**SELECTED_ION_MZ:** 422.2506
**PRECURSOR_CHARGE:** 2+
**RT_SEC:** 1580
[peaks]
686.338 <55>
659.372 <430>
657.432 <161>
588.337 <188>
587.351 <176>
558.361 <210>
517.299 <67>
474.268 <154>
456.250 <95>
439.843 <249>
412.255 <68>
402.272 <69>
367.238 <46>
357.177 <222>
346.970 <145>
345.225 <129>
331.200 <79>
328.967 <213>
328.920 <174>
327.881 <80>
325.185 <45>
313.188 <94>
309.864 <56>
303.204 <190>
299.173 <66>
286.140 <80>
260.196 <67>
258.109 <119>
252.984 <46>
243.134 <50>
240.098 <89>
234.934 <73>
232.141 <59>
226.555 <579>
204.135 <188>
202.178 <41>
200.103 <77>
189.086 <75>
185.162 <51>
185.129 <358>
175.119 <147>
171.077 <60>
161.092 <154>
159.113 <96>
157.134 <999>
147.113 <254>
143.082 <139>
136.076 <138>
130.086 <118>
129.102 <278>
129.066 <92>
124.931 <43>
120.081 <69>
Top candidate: ALAADVVGK
ID confidence: near certain, 99%
Elemental formula: C37H66N10O12; Precursor error: +0.6 ppm; Intensity explained: 45%; Neutral mass: 842.487 Da; Residues the ladder does not order: A1-L2
Marked peaks: 129.102 is y1-18; 130.086 is y1-17; 147.113 is y1; 157.134 is a2; 185.129 is b2; 204.135 is y2; 258.109 is internal AAD; 286.140 is internal ADV; 303.204 is y3; 357.177 is internal AADV; 402.272 is y4; 517.299 is y5; 588.337 is y6; 659.372 is y7

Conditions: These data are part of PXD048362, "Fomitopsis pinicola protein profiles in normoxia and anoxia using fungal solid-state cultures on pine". The sample was obtained from Fomitopsis pinicola. The digesting enzyme was trypsin. The experiment used Orbitrap Exploris 480 as its mass spectrometer.